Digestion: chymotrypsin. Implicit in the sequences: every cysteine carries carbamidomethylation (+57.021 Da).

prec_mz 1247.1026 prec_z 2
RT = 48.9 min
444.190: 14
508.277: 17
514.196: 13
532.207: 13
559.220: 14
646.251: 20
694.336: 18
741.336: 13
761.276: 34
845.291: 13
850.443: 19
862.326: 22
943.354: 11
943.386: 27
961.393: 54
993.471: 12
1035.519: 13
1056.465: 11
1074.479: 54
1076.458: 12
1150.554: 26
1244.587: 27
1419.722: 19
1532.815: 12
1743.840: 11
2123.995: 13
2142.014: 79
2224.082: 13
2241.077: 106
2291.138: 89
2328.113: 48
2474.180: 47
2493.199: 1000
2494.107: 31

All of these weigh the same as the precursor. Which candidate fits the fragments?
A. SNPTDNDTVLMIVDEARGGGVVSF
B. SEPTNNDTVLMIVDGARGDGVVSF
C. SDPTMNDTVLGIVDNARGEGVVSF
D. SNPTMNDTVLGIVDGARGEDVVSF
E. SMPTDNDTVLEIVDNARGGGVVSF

C
Matched ions (b and y): 5 for A, 5 for B, 19 for C, 3 for D and 13 for E.

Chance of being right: 99%
Marked peaks: 444.190 = PTMN internal; 508.277 = y5; 514.196 = b5-H2O; 532.207 = b5; 559.220 = PTMND internal; 646.251 = b6; 694.336 = y7; 761.276 = b7; 845.291 = b8-NH3; 850.443 = y8; 862.326 = b8; 943.386 = b9-H2O; 961.393 = b9; 993.471 = b19++; 1035.519 = y10; 1056.465 = b10-H2O; 1074.479 = b10; 1150.554 = y11; 1244.587 = b12; 1419.722 = y14; 1532.815 = y15; 2123.995 = b21-H2O; 2142.014 = b21; 2241.077 = b22; 2291.138 = y22; 2328.113 = b23; 2493.199 = precursor